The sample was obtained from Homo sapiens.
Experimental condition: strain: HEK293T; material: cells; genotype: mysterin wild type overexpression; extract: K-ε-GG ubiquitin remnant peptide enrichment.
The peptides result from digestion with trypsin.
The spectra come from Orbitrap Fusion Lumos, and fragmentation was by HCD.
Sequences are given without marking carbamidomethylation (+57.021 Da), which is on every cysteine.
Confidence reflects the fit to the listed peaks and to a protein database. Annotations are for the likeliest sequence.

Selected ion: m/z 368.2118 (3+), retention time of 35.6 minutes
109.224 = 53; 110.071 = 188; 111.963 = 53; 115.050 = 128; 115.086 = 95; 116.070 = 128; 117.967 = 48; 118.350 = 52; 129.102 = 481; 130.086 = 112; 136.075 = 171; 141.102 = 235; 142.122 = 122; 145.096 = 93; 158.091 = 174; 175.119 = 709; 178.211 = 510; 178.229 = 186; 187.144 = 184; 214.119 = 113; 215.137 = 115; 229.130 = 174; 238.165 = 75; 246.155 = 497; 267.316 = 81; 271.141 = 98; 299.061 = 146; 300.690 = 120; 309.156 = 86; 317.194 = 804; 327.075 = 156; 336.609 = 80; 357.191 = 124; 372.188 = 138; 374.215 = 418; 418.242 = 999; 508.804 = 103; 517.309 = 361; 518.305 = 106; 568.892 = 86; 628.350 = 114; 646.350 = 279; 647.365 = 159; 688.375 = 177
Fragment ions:
y1-NH3+ 158.091
y1+ 175.119
a2+ 187.144
b2+ 215.137
y2-NH3+ 229.130
y2+ 246.155
y3+ 317.194
int(K(gg)E) 372.188
y4+ 418.242
y5+ 517.309
y6+ 646.350
Interpretation: LTK(gg)EVTAAR
Certainty: 0.99
Modified residues: a diglycine remnant of ubiquitin on K3
Calculated mass: 1101.6142 Da
Precursor error: -0.6 ppm
Intensity explained: 48%
Cleavages seen: 7 of 8
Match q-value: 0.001
Protein: Pre-mRNA-processing factor 19 (PRPF19, Q9UMS4)
Species: Homo sapiens